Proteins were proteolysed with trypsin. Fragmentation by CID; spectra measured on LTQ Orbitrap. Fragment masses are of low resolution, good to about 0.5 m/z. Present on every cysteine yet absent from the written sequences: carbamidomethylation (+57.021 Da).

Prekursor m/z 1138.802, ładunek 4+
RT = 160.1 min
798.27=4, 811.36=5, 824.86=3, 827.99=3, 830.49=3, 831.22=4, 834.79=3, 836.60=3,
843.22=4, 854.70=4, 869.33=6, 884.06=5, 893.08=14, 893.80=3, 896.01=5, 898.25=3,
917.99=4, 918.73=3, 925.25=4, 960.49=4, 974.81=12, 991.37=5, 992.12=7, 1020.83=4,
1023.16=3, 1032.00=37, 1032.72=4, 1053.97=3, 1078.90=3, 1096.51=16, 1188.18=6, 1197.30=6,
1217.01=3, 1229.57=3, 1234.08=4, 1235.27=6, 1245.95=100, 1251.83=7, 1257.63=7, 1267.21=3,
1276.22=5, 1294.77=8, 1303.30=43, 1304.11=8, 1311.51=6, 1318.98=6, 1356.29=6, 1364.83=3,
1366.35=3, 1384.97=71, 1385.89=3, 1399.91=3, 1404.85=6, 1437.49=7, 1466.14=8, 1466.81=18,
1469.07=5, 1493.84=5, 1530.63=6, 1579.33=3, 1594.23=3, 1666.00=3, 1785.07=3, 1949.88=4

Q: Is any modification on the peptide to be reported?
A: None to report.

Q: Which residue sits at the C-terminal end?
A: The residue is lysine (K).

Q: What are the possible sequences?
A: IEVEQALAHPYLEQYYDPSDEPVAEAPFKFDMELDDLPK (prob. 90%)

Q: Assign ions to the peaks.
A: 960.49 y8, 1096.51 y19²⁺, 1197.30 y21²⁺, 1303.30 y23²⁺, 1384.97 y24²⁺, 1466.14 y25²⁺, 991.37 b9, 1364.83 b12, 1493.84 b13, 1785.07 b15, 893.08 b15²⁺, 974.81 b16²⁺, 1032.00 b17²⁺, 1245.95 y22²⁺ or b21²⁺

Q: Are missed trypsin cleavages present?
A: The chain stayed uncut after K29, which makes 1.

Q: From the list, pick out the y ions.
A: y8, y19, y21, y23, y24 and y25.